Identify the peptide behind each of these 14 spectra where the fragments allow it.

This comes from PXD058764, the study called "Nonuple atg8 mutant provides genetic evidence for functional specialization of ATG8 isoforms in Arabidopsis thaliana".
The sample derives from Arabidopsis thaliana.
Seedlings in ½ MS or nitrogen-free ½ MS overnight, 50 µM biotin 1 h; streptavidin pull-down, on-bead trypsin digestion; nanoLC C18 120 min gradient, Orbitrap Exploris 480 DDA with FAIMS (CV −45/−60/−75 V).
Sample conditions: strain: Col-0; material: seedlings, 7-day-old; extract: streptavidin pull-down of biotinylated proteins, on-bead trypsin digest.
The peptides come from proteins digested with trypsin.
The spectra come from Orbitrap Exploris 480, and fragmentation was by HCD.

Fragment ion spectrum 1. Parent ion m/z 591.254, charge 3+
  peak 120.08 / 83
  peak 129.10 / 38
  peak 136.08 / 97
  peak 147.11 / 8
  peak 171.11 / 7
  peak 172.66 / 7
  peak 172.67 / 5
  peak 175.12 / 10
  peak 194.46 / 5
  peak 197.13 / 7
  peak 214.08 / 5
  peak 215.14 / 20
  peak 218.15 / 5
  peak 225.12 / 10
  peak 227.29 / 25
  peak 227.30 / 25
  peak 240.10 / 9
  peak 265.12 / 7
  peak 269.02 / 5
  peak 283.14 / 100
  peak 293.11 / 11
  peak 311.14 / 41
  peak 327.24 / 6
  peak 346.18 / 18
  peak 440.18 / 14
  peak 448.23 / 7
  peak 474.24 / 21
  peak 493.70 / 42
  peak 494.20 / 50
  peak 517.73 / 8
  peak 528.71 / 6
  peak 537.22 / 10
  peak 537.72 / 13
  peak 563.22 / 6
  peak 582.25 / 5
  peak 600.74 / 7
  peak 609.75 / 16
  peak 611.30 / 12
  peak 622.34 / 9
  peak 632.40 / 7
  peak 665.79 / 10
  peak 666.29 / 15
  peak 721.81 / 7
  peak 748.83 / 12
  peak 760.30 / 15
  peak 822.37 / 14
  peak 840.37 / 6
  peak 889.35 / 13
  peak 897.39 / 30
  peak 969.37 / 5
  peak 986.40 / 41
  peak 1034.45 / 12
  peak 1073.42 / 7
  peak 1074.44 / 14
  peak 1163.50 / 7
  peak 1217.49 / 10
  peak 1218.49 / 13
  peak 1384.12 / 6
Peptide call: FYELGSSPEC[Methylthio]HQGNR picked at isotope +2, 0.99
Bond coverage: 10 of 14
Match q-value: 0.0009
Observed mass: 1770.740 Da (M+2 peak)
Peak identities: a2 (283.14) | Imm-Y (136.08) | Imm-F (120.08) | y8^2 M+1 (494.20) | y8^2 (493.70) | y8 (986.40) | b2 (311.14) | y4 (474.24) | y3 (346.18) | y6 (760.30) | y12^2 M+1 (666.29) | b3 (440.18) | y7 (889.35) | y9^2 M+1 (537.72) | y5 (611.30) | internal YE (293.11) | y9^2 (537.22) | y12^2 (665.79) | y1 (175.12) | y9 (1073.42) | internal LG (171.11) | internal YE-CO (265.12) | y8-NH3 (969.37)

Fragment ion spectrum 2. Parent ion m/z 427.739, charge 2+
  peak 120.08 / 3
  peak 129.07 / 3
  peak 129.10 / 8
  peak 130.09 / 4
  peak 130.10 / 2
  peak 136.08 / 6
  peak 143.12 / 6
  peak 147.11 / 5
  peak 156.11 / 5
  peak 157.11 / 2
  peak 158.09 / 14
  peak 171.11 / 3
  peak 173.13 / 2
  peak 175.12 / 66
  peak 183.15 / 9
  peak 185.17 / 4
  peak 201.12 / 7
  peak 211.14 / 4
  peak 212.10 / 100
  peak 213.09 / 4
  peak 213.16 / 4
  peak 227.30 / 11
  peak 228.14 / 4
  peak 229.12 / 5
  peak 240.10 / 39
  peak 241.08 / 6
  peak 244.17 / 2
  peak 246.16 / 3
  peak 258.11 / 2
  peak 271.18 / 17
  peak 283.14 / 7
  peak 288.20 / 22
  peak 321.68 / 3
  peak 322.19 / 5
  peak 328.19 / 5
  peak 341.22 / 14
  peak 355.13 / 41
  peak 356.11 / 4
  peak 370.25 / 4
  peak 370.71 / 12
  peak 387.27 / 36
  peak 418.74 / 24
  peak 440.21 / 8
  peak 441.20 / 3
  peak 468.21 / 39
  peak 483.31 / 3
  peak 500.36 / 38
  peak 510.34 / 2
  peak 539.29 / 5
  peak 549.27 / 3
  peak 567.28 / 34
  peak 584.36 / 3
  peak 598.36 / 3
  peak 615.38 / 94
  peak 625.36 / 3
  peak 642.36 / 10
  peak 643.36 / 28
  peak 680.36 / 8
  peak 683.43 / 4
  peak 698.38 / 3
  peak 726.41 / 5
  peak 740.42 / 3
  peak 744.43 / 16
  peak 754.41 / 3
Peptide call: QE[Dehydrated]DIVLR, 0.50 or anything else, 0.50
Observed mass: 853.463 Da
Peak identities: a2 (212.10) | y5 (615.38) | y1 (175.12) | b3 (355.13) | b2 (240.10) | b4 (468.21) | y4 (500.36) | y3 (387.27) | b5 (567.28) | prec-H2O^2 (418.74) | y2 (288.20) | y2-NH3 (271.18) | y1-NH3 (158.09) | b6 (680.36) | a4 (440.21) | internal DI-CO (201.12) | internal DIV (328.19) | a5 (539.29) | y6 (726.41) | internal DI (229.12) | y3-NH3 (370.25) | internal IV (213.16) | internal IV-CO (185.17) | y5-NH3 (598.36) | b5-H2O (549.27) | y1-H2O (157.11)

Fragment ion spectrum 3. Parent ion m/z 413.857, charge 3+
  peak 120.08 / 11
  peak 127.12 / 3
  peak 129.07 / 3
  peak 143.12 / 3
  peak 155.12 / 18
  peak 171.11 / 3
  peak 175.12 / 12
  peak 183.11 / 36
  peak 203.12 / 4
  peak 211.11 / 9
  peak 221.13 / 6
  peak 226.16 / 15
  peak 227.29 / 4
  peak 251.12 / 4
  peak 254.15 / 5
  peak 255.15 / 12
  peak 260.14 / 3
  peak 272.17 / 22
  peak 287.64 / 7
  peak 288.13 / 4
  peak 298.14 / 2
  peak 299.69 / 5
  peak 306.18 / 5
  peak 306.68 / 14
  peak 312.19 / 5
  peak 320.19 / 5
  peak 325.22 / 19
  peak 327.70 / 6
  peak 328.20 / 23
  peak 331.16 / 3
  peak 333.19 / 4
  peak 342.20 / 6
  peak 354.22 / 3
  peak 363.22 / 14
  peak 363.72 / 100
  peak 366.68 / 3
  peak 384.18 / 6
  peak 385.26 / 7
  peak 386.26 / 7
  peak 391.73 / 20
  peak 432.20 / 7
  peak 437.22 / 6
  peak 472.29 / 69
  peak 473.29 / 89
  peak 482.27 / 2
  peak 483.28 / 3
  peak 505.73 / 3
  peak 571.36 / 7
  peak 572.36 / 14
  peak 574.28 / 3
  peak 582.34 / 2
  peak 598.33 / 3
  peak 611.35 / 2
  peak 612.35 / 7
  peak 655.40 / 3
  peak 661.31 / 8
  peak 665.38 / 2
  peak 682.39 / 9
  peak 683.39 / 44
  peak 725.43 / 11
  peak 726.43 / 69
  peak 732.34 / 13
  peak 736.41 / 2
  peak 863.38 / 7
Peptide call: AGTFMASHFDR, 0.90
Bond coverage: 8 of 10
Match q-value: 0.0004
Observed mass: 1238.549 Da
Cleavage: one end was not made by the enzyme
Peak identities: y6 (732.34) | y1 (175.12) | Imm-F (120.08) | y5 (661.31) | y7^2 (432.20) | y7 (863.38) | y4^2 (287.64) | y3 (437.22) | y6^2 (366.68) | y4 (574.28) | y5^2 (331.16) | y8^2 (505.73) | b2 (129.07)

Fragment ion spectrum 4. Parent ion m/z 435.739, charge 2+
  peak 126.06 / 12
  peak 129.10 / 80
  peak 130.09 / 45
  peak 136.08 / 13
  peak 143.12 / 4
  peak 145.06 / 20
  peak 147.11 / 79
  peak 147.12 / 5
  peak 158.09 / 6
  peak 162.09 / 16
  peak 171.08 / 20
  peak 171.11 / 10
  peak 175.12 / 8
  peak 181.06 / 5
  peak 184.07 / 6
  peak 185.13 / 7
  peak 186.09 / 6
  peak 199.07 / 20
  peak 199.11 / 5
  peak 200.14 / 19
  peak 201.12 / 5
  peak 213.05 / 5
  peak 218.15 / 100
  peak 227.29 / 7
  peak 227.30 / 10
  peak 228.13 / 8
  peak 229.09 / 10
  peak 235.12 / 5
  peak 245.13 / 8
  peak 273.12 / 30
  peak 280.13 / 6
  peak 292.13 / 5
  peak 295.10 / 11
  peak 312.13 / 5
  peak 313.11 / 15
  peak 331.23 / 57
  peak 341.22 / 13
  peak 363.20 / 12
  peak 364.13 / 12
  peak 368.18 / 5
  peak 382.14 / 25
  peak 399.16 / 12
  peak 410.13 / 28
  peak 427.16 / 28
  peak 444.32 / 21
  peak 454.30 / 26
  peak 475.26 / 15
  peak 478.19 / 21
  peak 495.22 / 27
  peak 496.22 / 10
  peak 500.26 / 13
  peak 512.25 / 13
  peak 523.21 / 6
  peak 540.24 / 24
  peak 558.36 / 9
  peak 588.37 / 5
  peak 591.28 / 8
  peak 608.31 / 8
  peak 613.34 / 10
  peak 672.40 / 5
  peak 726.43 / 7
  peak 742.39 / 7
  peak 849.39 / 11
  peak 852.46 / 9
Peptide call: [Glu->pyro-Glu]-ESNNIIAK, 0.75 or anything else, 0.25
Observed mass: 869.463 Da
Peak identities: y2 (218.15) | y1-H2O (129.10) | y1 (147.11) | y3 (331.23) | y1-NH3 (130.09) | b4 (427.16) | b4-NH3 (410.13) | b5 (540.24) | y4 (444.32) | b2 (199.07) | a2 (171.08) | y2-H2O (200.14) | b3 (313.11) | internal NII (341.22) | a5 (512.25) | a4 (399.16) | b3-H2O (295.10) | internal NN (229.09) | y5 (558.36) | internal NI (228.13) | internal IA (185.13) | b5-NH3 (523.21) | b2-H2O (181.06) | y6 (672.40) | y2-NH3 (201.12)

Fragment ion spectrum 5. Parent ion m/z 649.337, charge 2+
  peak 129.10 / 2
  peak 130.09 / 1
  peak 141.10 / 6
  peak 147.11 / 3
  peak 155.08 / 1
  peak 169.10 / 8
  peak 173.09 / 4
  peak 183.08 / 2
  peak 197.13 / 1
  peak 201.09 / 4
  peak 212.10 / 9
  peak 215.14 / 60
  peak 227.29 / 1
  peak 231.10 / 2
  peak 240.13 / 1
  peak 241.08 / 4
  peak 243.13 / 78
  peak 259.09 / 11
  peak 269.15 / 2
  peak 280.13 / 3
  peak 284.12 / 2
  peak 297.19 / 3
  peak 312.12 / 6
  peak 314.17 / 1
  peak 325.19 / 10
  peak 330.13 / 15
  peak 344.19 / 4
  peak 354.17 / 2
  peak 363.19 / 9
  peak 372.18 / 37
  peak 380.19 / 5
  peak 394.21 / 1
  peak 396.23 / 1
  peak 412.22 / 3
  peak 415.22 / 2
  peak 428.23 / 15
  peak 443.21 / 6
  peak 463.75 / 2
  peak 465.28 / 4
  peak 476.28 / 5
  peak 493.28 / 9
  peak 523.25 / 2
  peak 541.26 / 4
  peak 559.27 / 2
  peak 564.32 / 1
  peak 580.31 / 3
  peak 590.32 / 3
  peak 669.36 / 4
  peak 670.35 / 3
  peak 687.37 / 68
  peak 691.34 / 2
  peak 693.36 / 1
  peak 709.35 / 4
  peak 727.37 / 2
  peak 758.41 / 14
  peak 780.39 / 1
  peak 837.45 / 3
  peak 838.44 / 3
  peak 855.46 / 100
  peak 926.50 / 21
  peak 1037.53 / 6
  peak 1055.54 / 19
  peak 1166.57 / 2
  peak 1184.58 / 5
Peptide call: IEEAPAPNISEK, 0.99
Bond coverage: 10 of 11
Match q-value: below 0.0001
Observed mass: 1296.659 Da
Cleavage: one end was not made by the enzyme
Peak identities: y8 (855.46) | b2 (243.13) | y6 (687.37) | a2 (215.14) | b3 (372.18) | y9 (926.50) | y10 (1055.54) | internal EEA (330.13) | y8^2 (428.23) | y7 (758.41) | internal EE (259.09) | internal PNI (325.19) | internal PAPNI (493.28) | y3 (363.19) | internal PN (212.10) | internal AP (169.10) | b4 (443.21) | y10-H2O (1037.53) | internal EEA-H2O (312.12) | internal AP-CO (141.10) | y11 (1184.58) | internal PAPN (380.19) | y4 (476.28) | internal PNISE (541.26) | y6^2 (344.19) | internal EA (201.09) | internal EE-H2O (241.08) | internal EA-CO (173.09) | y6-H2O (669.36) | y6-NH3 (670.35) | internal PNIS (412.22) | y8-H2O (837.45) | internal PAPNIS (580.31) | y1 (147.11) | y5 (590.32) | internal EE-CO (231.10) | a4 (415.22) | y9^2 (463.75) | y11-H2O (1166.57) | b3-H2O (354.17) | internal EA-H2O (183.08) | y1-H2O (129.10) | internal APNI (396.23) | y1-NH3 (130.09) | internal APA (240.13)

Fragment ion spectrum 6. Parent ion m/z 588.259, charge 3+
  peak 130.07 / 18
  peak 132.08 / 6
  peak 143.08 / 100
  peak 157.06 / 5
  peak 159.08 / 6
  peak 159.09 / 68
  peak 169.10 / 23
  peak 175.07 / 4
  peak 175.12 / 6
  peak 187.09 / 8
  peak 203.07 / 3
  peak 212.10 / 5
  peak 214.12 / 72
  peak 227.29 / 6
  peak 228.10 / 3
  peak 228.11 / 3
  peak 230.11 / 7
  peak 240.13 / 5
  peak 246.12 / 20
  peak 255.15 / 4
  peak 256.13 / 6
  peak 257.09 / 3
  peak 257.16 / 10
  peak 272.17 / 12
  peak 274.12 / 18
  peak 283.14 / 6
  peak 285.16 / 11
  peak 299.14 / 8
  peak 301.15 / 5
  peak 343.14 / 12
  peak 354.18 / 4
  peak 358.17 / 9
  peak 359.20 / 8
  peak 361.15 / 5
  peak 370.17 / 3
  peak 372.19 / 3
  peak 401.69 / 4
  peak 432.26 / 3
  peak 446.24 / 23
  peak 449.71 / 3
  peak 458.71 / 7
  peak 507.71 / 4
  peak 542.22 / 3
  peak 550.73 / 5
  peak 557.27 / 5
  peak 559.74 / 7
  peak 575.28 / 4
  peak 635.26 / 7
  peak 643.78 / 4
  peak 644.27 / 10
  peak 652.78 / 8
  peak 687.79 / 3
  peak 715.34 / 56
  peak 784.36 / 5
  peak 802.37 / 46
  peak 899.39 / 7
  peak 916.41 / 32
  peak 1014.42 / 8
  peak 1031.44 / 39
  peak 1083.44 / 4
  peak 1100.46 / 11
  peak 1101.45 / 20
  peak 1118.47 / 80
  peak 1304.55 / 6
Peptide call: AAAASSWSDNSGT[Dehydrated]ESSPR, 0.80 or AAAASSWSDNSGTE[Dehydrated]SSPR, 0.05
These differ only in where the modification sits.
Observed mass: 1761.755 Da
Peak identities (first sequence): b2 (143.08) | y11 (1118.47) | b3 (214.12) | Imm-W (159.09) | y7 (715.34) | y8 (802.37) | y10 (1031.44) | y9 (916.41) | y4 (446.24) | internal SW-CO (246.12) | y11-NH3 (1101.45) | internal SW (274.12) | internal SSW-H2O (343.14) | y2 (272.17) | y11-H2O (1100.46) | b4 (285.16) | a4 (257.16) | y12-NH3^2 (644.27) | y7^2 (358.17) | y10-NH3 (1014.42) | y3 (359.20) | y12^2 (652.78) | y9^2 (458.71) | y11^2 (559.74) | y9-NH3 (899.39) | internal AAS (230.11) | y12 (1304.55) | internal AS (159.08) | y1 (175.12) | y11-H2O^2 (550.73) | internal AAS-H2O (212.10) | y8-H2O (784.36) | y5-H2O (557.27) | internal AAAS (301.15) | internal SS-H2O (157.06) | internal SSW (361.15) | internal SS (175.07) | y8^2 (401.69) | y5 (575.28) | y10-NH3^2 (507.71) | y12-H2O^2 (643.78) | y2-NH3 (255.15) | b5-H2O (354.18) | y9-H2O^2 (449.71) | internal SGT[Dehydrated] (228.10) | b5 (372.19) | internal SD (203.07) | y13-NH3^2 (687.79)

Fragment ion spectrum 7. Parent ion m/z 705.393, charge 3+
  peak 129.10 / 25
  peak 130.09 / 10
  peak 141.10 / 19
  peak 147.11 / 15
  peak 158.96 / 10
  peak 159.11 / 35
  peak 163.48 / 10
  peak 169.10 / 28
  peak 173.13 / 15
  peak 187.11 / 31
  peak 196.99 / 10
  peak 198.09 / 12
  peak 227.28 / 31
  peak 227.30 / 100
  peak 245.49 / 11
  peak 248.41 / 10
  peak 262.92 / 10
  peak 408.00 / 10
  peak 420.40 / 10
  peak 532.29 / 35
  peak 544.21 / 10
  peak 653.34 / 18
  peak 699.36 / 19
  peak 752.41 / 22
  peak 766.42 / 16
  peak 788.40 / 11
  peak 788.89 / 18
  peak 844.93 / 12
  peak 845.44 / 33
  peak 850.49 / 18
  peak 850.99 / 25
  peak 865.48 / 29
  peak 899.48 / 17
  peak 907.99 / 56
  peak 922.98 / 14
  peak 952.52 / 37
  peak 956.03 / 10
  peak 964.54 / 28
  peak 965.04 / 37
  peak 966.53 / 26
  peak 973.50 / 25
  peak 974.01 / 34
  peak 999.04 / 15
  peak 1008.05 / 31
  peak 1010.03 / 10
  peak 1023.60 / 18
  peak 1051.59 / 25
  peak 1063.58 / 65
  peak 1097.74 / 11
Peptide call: VSLN[Deamidated]GRPLNVPTSGNFLSIK, 0.80 or VSLNGRPLN[Deamidated]VPTSGNFLSIK, 0.10
These differ only in where the modification sits.
Observed mass: 2113.157 Da
Peak identities (first sequence): y10 (1063.58) | y17^2 (907.99) | y18^2 M+1 (965.04) | b9 (952.52) | y10^2 (532.29) | a2 (159.11) | b2 (187.11) | y19^2 (1008.05) | y8 (865.48) | b2-H2O (169.10) | y18^2 (964.54) | y9 (966.53) | b10 (1051.59) | y1-H2O (129.10) | y16^2 M+1 (850.99) | a10 (1023.60) | y16^2 (850.49) | y17-NH3^2 (899.48) | y19-H2O^2 (999.04) | y1 (147.11) | y1-NH3 (130.09) | y18-NH3^2 (956.03)

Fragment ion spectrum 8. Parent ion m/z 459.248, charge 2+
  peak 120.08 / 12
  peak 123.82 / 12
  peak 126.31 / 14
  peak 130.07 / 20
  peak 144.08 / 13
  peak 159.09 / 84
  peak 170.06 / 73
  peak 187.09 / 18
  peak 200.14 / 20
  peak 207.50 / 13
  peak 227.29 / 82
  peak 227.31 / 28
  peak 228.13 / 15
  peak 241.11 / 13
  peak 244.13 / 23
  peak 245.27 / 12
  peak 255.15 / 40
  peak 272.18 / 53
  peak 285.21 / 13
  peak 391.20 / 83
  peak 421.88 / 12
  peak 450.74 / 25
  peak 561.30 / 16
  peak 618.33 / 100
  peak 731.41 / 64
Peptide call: WLGGIFD[Dehydrated]K, 0.90
Bond coverage: 5 of 7
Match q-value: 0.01
Observed mass: 916.481 Da
Peak identities: y6 (618.33) | Imm-W (159.09) | y3 (391.20) | y7 (731.41) | a2 (272.18) | prec-NH3^2 (450.74) | y2 (244.13) | y5 (561.30) | internal LGG (228.13) | Imm-F (120.08)

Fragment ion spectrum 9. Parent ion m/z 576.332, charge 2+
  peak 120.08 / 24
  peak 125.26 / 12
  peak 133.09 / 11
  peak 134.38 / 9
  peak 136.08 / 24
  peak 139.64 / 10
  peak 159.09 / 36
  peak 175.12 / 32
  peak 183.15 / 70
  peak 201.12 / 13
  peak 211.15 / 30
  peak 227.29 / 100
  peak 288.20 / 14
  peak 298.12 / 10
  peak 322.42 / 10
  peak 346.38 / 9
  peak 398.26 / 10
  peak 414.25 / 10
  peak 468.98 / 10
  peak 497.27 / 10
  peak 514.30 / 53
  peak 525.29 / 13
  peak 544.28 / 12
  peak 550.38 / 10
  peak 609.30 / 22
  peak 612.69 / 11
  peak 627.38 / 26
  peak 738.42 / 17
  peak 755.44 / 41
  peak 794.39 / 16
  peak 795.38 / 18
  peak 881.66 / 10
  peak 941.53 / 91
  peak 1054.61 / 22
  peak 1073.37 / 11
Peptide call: PLWQIPEIR, 0.50 or PLWQIPELR, 0.50
I/L variants: identical fragment masses.
Observed mass: 1150.649 Da
Peak identities (first sequence): y7 (941.53) | a2 (183.15) | y4 (514.30) | y6 (755.44) | Imm-W (159.09) | y1 (175.12) | b2 (211.15) | y5 (627.38) | y8 (1054.61) | y6-NH3 (738.42) | y2 (288.20) | b4 (525.29) | y4-NH3 (497.27)

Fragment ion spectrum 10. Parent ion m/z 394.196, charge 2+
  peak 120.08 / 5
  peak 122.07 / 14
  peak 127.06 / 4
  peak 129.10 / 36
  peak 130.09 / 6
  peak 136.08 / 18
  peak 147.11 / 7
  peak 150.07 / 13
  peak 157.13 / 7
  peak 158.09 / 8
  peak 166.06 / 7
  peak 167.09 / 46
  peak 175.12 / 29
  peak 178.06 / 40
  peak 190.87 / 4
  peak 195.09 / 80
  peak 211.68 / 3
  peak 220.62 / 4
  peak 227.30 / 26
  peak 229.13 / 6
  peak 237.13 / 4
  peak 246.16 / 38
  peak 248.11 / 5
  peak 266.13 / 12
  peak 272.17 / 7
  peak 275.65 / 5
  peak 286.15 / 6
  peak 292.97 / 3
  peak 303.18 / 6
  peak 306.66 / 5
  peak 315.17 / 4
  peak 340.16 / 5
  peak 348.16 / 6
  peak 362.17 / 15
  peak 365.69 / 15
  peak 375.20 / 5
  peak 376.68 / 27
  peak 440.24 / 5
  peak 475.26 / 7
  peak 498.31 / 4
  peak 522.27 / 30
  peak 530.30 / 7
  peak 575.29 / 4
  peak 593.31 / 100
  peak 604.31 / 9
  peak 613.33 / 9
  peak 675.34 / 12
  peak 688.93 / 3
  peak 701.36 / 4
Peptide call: GHAFEAR, 0.99
Bond coverage: 6 of 6
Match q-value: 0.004
Observed mass: 786.377 Da
Cleavage: one end was not made by the enzyme
Peak identities: y5 (593.31) | b2 (195.09) | a2 (167.09) | y2 (246.16) | y4 (522.27) | y1 (175.12) | y6^2 (365.69) | b3 (266.13) | y1-NH3 (158.09) | internal AFE (348.16) | y2-NH3 (229.13) | b3-H2O (248.11) | y3 (375.20) | Imm-F (120.08)

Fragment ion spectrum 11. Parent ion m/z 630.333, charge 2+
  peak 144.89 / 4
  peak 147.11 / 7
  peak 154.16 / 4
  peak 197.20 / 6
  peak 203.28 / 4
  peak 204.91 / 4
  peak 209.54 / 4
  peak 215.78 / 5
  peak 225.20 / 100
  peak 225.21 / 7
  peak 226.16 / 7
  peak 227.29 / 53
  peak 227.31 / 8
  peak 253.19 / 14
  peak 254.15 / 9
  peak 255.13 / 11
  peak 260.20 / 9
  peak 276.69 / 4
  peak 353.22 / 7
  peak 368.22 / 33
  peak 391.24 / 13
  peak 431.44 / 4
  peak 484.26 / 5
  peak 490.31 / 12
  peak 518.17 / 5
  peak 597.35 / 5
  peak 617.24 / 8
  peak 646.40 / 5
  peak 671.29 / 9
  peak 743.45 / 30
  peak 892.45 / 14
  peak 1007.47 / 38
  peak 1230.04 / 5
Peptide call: [Delta:H(2)C(2)]-LLDC[Methylthio]PGVVMLK, 0.85 or anything else, 0.15
Bond coverage: 9 of 10
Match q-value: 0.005
Observed mass: 1258.651 Da
Peak identities: a2 (225.20) | y9 (1007.47) | b3 (368.22) | y7 (743.45) | b2 (253.19) | y8 (892.45) | y3 (391.24) | y4 (490.31) | y2 (260.20) | b6 (671.29) | internal PGV (254.15) | y1 (147.11) | internal PGVV (353.22) | internal PGVVM (484.26) | y6 (646.40) | internal PGVVML (597.35)

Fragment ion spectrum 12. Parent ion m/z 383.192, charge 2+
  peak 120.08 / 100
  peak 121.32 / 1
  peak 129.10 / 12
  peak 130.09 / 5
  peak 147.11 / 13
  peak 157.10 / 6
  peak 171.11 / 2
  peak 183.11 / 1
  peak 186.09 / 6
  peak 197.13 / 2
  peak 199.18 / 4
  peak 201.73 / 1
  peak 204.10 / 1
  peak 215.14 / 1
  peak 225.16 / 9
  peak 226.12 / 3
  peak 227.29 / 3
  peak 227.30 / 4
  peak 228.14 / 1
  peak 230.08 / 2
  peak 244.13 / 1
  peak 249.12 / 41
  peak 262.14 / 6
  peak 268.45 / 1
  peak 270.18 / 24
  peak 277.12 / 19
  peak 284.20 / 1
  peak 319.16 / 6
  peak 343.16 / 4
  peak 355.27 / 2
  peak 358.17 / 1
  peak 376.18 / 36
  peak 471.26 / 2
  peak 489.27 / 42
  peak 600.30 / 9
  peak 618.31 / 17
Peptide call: FEIGGDK, 0.99
Bond coverage: 6 of 6
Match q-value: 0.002
Observed mass: 764.369 Da
Cleavage: one end was not made by the enzyme
Peak identities: Imm-F (120.08) | y5 (489.27) | a2 (249.12) | y4 (376.18) | b2 (277.12) | y6 (618.31) | y1 (147.11) | y1-H2O (129.10) | y6-H2O (600.30) | y3 (319.16) | y2 (262.14) | y1-NH3 (130.09) | internal IGGD (343.16) | internal IG (171.11) | internal GGD (230.08) | y5-H2O (471.26) | y4-H2O (358.17) | y2-H2O (244.13) | internal IGG (228.14)

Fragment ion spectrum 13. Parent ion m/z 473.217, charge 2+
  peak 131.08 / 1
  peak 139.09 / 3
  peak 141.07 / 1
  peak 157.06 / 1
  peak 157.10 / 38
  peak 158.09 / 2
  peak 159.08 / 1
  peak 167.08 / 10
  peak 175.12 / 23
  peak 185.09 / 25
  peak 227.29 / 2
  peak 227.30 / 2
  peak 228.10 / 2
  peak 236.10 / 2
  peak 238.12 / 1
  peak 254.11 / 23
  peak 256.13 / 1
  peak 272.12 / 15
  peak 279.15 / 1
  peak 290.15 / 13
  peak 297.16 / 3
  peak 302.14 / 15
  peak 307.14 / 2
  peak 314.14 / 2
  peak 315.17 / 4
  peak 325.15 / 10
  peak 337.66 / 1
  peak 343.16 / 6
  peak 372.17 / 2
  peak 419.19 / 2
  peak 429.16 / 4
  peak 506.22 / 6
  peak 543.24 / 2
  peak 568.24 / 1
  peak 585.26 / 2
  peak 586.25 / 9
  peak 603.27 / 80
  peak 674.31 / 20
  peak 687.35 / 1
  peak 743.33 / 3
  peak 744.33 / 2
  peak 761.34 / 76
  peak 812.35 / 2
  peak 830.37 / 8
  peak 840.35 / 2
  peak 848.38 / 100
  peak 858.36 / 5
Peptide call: PSSAPSEDR, 0.99
Bond coverage: 8 of 8
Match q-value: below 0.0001
Observed mass: 944.419 Da
Peak identities: y8 (848.38) | y5 (603.27) | y7 (761.34) | a2 (157.10) | b2 (185.09) | y1 (175.12) | b3-H2O (254.11) | y6 (674.31) | y5^2 (302.14) | b3 (272.12) | y2 (290.15) | b2-H2O (167.08) | b4-H2O (325.15) | y5-NH3 (586.25) | y8-H2O (830.37) | b4 (343.16) | y4 (506.22) | a4 (315.17) | internal PSED (429.16) | y7-H2O (743.33) | y7-H2O^2 (372.17) | y5-H2O (585.26) | y3 (419.19) | y1-NH3 (158.09) | internal PSE (314.14) | internal SA (159.08) | internal SA-CO (131.08) | internal SAP-H2O (238.12) | internal SA-H2O (141.07) | internal SAP (256.13) | y6^2 (337.66)

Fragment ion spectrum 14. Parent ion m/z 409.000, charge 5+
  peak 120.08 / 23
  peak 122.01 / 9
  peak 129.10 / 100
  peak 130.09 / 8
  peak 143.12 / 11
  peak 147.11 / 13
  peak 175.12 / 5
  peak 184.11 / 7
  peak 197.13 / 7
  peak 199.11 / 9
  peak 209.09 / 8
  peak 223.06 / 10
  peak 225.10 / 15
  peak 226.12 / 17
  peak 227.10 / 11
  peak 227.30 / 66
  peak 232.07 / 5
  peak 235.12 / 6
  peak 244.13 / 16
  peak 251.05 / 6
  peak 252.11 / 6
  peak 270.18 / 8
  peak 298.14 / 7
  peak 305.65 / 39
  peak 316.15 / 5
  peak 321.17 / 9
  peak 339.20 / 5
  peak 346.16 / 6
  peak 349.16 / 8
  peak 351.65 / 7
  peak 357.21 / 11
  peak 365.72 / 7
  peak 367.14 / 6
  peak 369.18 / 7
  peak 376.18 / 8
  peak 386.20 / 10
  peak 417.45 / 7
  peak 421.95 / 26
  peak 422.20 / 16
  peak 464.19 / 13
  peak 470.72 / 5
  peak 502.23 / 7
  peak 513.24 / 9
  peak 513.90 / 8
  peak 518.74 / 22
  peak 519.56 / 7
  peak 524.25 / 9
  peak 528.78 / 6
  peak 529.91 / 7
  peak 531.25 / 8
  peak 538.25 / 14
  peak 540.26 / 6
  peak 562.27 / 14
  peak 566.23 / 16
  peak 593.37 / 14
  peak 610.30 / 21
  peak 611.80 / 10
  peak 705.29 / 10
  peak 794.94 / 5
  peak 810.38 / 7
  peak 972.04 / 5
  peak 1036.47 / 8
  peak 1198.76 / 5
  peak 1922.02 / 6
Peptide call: DKLPGGHN[Deamidated]GKPEAEPHNDK, 0.90
Bond coverage: 9 of 18
Observed mass: 2039.964 Da
Peak identities: y1-H2O (129.10) | y5^2 (305.65) | y9^2 (518.74) | y5 (610.30) | b2-H2O (226.12) | b2 (244.13) | y16^3 (562.27) | y1 (147.11) | internal PHND (464.19) | b2-NH3 (227.10) | b3 (357.21) | y4 (513.24) | y9 (1036.47) | internal PHN (349.16) | y1-NH3 (130.09) | y3 (376.18) | y7 (810.38) | internal PEA (298.14) | y15^3 (529.91) | internal HND (367.14) | y9^3 (346.16) | internal GGH (252.11) | b3-H2O (339.20)